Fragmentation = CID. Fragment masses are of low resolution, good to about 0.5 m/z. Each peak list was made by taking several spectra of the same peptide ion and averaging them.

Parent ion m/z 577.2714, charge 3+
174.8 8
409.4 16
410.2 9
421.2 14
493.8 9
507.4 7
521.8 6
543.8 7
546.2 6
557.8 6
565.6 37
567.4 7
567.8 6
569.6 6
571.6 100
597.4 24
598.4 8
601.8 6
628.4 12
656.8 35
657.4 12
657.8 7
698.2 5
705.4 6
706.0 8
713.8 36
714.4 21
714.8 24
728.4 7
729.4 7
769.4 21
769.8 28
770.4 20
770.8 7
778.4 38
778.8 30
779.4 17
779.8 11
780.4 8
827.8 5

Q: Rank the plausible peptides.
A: SSENGVDTVIMGMPHR
Certainty: 99%

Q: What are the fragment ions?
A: 409.4 -> y3, 421.2 -> y7^2+, 546.2 -> a6, 567.4 -> b11^2+, 571.6 -> precursor-H2O^3+, 597.4 -> y5, 598.4 -> y5 isotope, 628.4 -> y11^2+, 656.8 -> y12^2+, 713.8 -> y13^2+, 728.4 -> y6, 769.4 -> b15-H2O^2+ or y14-H2O^2+, 778.4 -> y14^2+ or b15^2+

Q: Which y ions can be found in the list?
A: y3, y5, y6, y7, y11, y12 and y13.

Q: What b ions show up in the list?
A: b11.

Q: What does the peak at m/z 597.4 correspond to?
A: Peak at m/z 597.4, assigned y5: the last 5 residues (GMPHR), charge 1+.

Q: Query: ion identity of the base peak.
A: m/z 571.6: precursor-H2O^3+, the whole peptide after loss of water.